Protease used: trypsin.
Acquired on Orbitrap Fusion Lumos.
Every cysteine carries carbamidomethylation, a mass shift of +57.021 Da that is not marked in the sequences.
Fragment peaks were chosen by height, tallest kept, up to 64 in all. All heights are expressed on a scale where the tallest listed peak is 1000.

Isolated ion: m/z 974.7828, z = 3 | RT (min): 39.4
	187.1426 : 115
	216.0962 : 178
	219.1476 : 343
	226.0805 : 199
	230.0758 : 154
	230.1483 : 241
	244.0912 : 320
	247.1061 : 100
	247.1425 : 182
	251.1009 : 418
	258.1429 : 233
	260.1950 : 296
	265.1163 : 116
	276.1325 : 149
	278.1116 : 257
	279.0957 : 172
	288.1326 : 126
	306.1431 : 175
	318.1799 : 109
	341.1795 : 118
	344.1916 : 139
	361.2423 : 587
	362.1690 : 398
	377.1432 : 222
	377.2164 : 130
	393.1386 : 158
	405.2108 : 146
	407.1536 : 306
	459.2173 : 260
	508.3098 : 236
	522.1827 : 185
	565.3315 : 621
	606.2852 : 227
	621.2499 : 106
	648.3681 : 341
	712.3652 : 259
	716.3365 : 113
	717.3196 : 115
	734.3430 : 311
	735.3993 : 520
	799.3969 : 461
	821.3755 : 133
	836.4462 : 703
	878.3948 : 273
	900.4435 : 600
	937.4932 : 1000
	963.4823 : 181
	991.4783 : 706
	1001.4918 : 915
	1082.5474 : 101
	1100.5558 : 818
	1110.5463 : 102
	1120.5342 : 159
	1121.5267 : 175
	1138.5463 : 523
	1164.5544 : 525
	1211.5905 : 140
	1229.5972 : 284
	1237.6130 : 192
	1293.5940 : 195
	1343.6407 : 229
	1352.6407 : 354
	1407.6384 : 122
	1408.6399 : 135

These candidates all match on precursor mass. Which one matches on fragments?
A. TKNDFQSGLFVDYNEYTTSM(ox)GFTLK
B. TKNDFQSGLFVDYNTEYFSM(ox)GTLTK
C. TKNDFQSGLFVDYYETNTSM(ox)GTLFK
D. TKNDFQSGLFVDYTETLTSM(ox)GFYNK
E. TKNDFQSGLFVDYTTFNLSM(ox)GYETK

Answer A: TKNDFQSGLFVDYNEYTTSM(ox)GFTLK.

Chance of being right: 99%
Fragment matches:
- internal QS, 216.0962
- internal FV-CO, 219.1476
- internal NE-H2O, 226.0805
- internal ND, 230.0758
- b_2, 230.1483
- internal NE, 244.0912
- internal YT-H2O, 247.1061
- internal FV, 247.1425
- internal DY-CO, 251.1009
- internal SGL, 258.1429
- y_2, 260.1950
- internal YT, 265.1163
- internal FQ, 276.1325
- internal YN, 278.1116
- internal DY, 279.0957
- internal GFT-H2O, 288.1326
- internal GFT, 306.1431
- internal GLF, 318.1799
- b_3, 344.1916
- y_3, 361.2423
- internal FVD, 362.1690
- internal NDF, 377.1432
- internal DYN, 393.1386
- internal SGLF, 405.2108
- internal YNE, 407.1536
- b_4, 459.2173
- y_4, 508.3098
- internal DYNE, 522.1827
- y_5, 565.3315
- b_5, 606.2852
- y_6-CH4SO, 648.3681
- y_6, 712.3652
- b_6-H2O, 716.3365
- b_6-NH3, 717.3196
- b_6, 734.3430
- y_7-CH4SO, 735.3993
- y_7, 799.3969
- b_7, 821.3755
- y_8-CH4SO, 836.4462
- b_8, 878.3948
- y_8, 900.4435
- y_9-CH4SO, 937.4932
- a_9, 963.4823
- b_9, 991.4783
- y_9, 1001.4918
- y_10-CH4SO, 1100.5558
- a_10, 1110.5463
- b_10-H2O, 1120.5342
- b_10-NH3, 1121.5267
- b_10, 1138.5463
- y_10, 1164.5544
- y_11-CH4SO, 1229.5972
- b_11, 1237.6130
- y_11, 1293.5940
- y_12-CH4SO, 1343.6407
- b_12, 1352.6407
- y_12, 1407.6384
- y_12 isotope, 1408.6399